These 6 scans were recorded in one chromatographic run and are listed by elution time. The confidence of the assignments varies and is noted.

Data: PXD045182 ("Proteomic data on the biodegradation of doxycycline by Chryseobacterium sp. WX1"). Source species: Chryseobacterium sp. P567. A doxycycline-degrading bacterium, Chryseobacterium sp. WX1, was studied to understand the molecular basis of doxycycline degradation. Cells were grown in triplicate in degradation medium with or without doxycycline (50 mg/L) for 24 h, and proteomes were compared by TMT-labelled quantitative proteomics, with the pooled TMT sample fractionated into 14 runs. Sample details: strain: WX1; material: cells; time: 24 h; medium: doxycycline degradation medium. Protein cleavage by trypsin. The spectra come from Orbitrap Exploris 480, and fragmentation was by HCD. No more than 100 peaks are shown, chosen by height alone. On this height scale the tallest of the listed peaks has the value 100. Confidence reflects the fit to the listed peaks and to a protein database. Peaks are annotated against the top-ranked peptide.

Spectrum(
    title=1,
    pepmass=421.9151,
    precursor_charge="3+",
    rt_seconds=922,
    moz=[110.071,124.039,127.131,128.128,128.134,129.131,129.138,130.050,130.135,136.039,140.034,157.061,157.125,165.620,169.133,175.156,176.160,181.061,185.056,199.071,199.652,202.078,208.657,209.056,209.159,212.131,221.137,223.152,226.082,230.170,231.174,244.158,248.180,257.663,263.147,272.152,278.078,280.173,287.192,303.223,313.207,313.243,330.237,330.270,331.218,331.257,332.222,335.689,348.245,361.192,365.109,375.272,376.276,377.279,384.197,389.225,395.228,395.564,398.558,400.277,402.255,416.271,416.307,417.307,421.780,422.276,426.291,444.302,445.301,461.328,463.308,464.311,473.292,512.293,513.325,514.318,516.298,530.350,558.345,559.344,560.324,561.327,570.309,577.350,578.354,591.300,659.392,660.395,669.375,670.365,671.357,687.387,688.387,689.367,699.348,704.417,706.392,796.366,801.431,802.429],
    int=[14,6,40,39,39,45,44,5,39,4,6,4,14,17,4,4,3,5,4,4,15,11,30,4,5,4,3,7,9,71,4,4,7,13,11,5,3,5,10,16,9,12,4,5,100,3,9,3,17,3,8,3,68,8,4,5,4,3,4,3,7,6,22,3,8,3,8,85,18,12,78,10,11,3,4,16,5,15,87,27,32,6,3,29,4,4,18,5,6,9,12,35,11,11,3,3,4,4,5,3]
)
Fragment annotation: [(376.28, "y1 +K(+229.16)"), (463.31, "y2 +S"), (577.35, "y3 +N"), (706.39, "y4 +E"), (331.22, "b1 +(+229.16)-T"), (444.30, "b2 +I"), (558.35, "b3 +N"), (687.39, "b4 +E"), (801.43, "b5 +N"), (223.15, "y2-H2O^2+"), (559.34, "y3-H2O"), (560.32, "y3-NH3"), (280.17, "y3-H2O^2+"), (688.39, "y4-H2O"), (689.37, "y4-NH3"), (426.29, "b2-H2O"), (669.38, "b4-H2O"), (670.37, "b4-NH3"), (303.22, "a1"), (416.31, "a2"), (530.35, "a3"), (659.39, "a4"), (230.17, "cleaved tag"), (127.13, "tag reporter"), (128.13, "tag reporter"), (128.13, "tag reporter"), (129.13, "tag reporter"), (129.14, "tag reporter"), (130.14, "tag reporter"), (231.17, "cleaved tag iso1"), (332.22, "b1 iso1"), (377.28, "y1 iso1"), (417.31, "a2 iso1"), (445.30, "b2 iso1"), (464.31, "y2 iso1"), (561.33, "y3-NH3 iso1"), (578.35, "y3 iso1"), (660.40, "a4 iso1"), (802.43, "b5 iso1")]
Rank 1: (+229.16)-TINENSK(+229.16)
How sure: good, 90%
Stretches of unproven order: none

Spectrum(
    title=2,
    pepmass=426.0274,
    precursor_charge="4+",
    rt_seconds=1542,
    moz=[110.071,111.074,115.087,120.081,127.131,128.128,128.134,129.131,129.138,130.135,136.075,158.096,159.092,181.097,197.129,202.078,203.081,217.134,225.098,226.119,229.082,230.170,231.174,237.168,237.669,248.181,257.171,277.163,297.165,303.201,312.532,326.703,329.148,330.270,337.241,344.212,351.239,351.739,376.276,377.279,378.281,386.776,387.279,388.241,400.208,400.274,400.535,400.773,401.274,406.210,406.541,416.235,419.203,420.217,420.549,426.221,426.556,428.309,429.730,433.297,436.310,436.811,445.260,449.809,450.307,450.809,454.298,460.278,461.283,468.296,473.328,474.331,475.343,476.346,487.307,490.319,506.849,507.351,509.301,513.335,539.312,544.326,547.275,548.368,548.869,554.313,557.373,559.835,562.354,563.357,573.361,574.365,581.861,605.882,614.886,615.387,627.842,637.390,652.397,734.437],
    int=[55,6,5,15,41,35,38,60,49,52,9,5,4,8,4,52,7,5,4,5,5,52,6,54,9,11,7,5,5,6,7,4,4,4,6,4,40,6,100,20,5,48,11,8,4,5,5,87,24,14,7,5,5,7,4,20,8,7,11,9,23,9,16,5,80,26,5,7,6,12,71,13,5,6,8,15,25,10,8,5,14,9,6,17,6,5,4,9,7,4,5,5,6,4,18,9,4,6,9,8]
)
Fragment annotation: [(376.28, "y1 +K(+229.16)"), (473.33, "y2 +P"), (237.17, "y2^2+"), (351.24, "b2^2+ +(+229.16)-K(+229.16)N"), (400.77, "b3^2+ +V"), (450.31, "b4^2+ +V"), (506.85, "b5^2+ +L"), (557.37, "b6^2+ +T"), (614.89, "b7^2+ +D"), (548.37, "b6-H2O^2+"), (605.88, "b7-H2O^2+"), (230.17, "cleaved tag"), (127.13, "tag reporter"), (128.13, "tag reporter"), (128.13, "tag reporter"), (129.13, "tag reporter"), (129.14, "tag reporter"), (130.14, "tag reporter"), (231.17, "cleaved tag iso1"), (237.67, "y2^2+ iso1"), (351.74, "b2^2+ iso1"), (377.28, "y1 iso1"), (378.28, "y1 iso2"), (401.27, "b3^2+ iso1"), (450.81, "b4^2+ iso1"), (474.33, "y2 iso1"), (507.35, "b5^2+ iso1"), (548.87, "b6-H2O^2+ iso1"), (615.39, "b7^2+ iso1")]
Rank 1: (+229.16)-K(+229.16)NVVLTDPK(+229.16)
How sure: good, 85%
Stretches of unproven order: K1-N2

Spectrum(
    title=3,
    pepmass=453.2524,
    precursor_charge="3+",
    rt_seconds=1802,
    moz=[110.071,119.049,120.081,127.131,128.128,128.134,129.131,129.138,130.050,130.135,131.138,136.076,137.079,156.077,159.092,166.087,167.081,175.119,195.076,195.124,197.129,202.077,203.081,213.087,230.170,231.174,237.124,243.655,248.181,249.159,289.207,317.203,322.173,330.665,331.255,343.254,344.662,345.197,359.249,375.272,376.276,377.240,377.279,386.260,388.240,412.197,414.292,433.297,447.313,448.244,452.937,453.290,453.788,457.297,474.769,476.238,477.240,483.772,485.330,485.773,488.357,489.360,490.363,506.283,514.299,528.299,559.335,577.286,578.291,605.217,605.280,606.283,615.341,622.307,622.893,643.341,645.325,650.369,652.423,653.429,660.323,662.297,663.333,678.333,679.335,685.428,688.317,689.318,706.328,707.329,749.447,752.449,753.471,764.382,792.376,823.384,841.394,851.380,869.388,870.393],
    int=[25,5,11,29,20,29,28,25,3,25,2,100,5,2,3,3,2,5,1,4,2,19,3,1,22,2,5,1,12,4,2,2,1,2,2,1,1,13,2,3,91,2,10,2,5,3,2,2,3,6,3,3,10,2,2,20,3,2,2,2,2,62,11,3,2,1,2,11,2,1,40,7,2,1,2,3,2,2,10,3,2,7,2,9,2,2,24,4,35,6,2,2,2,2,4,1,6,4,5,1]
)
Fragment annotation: [(376.28, "y1 +K(+229.16)"), (489.36, "y2 +L"), (652.42, "y3 +Y"), (753.47, "y4 +T"), (377.24, "y4^2+"), (345.20, "b1 +(+229.16)-D"), (476.24, "b2 +M"), (605.28, "b3 +E"), (706.33, "b4 +T"), (869.39, "b5 +Y"), (359.25, "y1-NH3"), (688.32, "b4-H2O"), (851.38, "b5-H2O"), (317.20, "a1"), (448.24, "a2"), (577.29, "a3"), (678.33, "a4"), (841.39, "a5"), (136.08, "Y immonium"), (230.17, "cleaved tag"), (127.13, "tag reporter"), (128.13, "tag reporter"), (128.13, "tag reporter"), (129.13, "tag reporter"), (129.14, "tag reporter"), (130.14, "tag reporter"), (131.14, "tag reporter"), (137.08, "Y immonium iso1"), (231.17, "cleaved tag iso1"), (377.28, "y1 iso1"), (477.24, "b2 iso1"), (490.36, "y2 iso1"), (578.29, "a3 iso1"), (606.28, "b3 iso1"), (653.43, "y3 iso1"), (679.34, "a4 iso1"), (689.32, "b4-H2O iso1"), (707.33, "b4 iso1"), (870.39, "b5 iso1")]
Rank 1: (+229.16)-DMETYLK(+229.16)
How sure: good, 90%
Stretches of unproven order: none

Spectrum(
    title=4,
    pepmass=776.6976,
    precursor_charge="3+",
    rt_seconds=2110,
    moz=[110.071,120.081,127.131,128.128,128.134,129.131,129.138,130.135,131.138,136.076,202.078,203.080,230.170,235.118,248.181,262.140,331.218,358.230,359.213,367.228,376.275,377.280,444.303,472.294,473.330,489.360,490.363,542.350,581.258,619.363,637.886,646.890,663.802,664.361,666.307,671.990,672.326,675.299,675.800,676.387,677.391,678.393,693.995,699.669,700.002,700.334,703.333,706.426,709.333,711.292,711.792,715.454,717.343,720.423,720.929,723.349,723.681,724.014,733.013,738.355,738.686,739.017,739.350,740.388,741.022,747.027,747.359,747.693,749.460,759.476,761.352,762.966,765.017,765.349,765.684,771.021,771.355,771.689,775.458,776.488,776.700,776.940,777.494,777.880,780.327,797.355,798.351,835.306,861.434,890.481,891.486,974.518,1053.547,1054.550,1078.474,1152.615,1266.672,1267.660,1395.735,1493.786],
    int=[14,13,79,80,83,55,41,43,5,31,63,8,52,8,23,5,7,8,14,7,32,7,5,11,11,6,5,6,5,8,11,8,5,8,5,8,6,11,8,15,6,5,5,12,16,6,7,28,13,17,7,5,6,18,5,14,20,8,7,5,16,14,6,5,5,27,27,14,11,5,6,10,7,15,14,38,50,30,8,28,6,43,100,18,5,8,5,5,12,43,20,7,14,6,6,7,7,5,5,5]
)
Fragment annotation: -
Rank 1: unknown

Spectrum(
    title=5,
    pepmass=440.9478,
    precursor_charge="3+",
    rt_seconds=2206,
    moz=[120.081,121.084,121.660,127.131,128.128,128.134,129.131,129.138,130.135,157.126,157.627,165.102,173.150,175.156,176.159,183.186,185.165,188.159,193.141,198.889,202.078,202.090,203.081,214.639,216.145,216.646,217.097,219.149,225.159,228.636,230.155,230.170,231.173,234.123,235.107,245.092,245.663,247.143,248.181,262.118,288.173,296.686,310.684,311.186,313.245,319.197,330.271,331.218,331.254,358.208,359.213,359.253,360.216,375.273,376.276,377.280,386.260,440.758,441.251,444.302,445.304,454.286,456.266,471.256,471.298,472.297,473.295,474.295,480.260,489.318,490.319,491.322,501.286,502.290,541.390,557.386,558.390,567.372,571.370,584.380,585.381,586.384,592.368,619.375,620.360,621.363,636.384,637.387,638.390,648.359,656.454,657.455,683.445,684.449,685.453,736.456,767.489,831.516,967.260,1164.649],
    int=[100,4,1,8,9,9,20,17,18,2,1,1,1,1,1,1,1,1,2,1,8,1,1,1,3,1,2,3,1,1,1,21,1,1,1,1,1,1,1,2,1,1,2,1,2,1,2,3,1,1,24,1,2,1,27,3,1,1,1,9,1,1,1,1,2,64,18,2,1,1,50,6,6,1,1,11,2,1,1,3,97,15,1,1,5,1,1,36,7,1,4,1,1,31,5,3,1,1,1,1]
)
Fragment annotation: [(376.28, "y1 +K(+229.16)"), (490.32, "y2 +N"), (245.66, "y2^2+"), (637.39, "y3 +F"), (319.20, "y3^2+"), (736.46, "y4 +V"), (359.21, "b1 +(+229.16)-E"), (472.30, "b2 +L"), (585.38, "b3 +L"), (684.45, "b4 +V"), (831.52, "b5 +F"), (359.25, "y1-NH3"), (619.38, "y3-H2O"), (620.36, "y3-NH3"), (310.68, "y3-NH3^2+"), (454.29, "b2-H2O"), (567.37, "b3-H2O"), (331.22, "a1"), (444.30, "a2"), (557.39, "a3"), (656.45, "a4"), (219.15, "VF-CO internal"), (234.12, "FN-CO internal"), (247.14, "VF internal"), (262.12, "FN internal"), (120.08, "F immonium"), (230.17, "cleaved tag"), (127.13, "tag reporter"), (128.13, "tag reporter"), (128.13, "tag reporter"), (129.13, "tag reporter"), (129.14, "tag reporter"), (130.14, "tag reporter"), (121.08, "F immonium iso1"), (231.17, "cleaved tag iso1"), (311.19, "y3-NH3^2+ iso1"), (360.22, "b1 iso1"), (377.28, "y1 iso1"), (445.30, "a2 iso1"), (491.32, "y2 iso1"), (558.39, "a3 iso1"), (586.38, "b3 iso1"), (621.36, "y3-NH3 iso1"), (638.39, "y3 iso1"), (657.46, "a4 iso1"), (685.45, "b4 iso1")]
Rank 1: (+229.16)-ELLVFNK(+229.16)
How sure: good, 90%
Stretches of unproven order: none

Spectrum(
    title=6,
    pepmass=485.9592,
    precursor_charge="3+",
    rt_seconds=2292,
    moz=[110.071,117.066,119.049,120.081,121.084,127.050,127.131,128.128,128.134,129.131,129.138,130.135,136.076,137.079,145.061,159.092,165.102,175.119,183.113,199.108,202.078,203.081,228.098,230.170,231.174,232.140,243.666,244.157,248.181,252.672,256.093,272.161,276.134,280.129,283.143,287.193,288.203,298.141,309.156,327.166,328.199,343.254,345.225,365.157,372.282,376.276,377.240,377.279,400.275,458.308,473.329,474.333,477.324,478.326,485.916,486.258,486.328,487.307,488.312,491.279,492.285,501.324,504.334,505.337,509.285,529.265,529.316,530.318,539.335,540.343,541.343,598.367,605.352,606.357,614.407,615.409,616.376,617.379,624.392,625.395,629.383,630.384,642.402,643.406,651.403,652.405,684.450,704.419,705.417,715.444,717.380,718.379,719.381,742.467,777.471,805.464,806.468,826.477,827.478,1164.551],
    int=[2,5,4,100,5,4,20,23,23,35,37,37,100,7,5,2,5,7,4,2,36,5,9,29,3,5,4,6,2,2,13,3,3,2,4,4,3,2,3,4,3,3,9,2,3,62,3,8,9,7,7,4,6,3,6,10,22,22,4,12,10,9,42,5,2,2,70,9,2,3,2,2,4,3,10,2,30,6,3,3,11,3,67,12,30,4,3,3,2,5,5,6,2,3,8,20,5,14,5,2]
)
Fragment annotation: [(376.28, "y1 +K(+229.16)"), (504.33, "y2 +Q"), (252.67, "y2^2+"), (651.40, "y3 +F"), (287.19, "b1 +(+229.16)-G"), (400.28, "b2 +L"), (529.32, "b3 +E"), (642.40, "b4 +L"), (805.46, "b5 +Y"), (244.16, "y2-NH3^2+"), (624.39, "b4-H2O"), (372.28, "a2"), (501.32, "a3"), (614.41, "a4"), (777.47, "a5"), (276.13, "FQ internal"), (120.08, "F immonium"), (136.08, "Y immonium"), (230.17, "cleaved tag"), (127.13, "tag reporter"), (128.13, "tag reporter"), (128.13, "tag reporter"), (129.13, "tag reporter"), (129.14, "tag reporter"), (130.14, "tag reporter"), (121.08, "F immonium iso1"), (137.08, "Y immonium iso1"), (231.17, "cleaved tag iso1"), (377.28, "y1 iso1"), (505.34, "y2 iso1"), (530.32, "b3 iso1"), (615.41, "a4 iso1"), (643.41, "b4 iso1"), (652.41, "y3 iso1"), (806.47, "b5 iso1")]
Rank 1: (+229.16)-GLELYFQK(+229.16)
How sure: good, 90%
Stretches of unproven order: none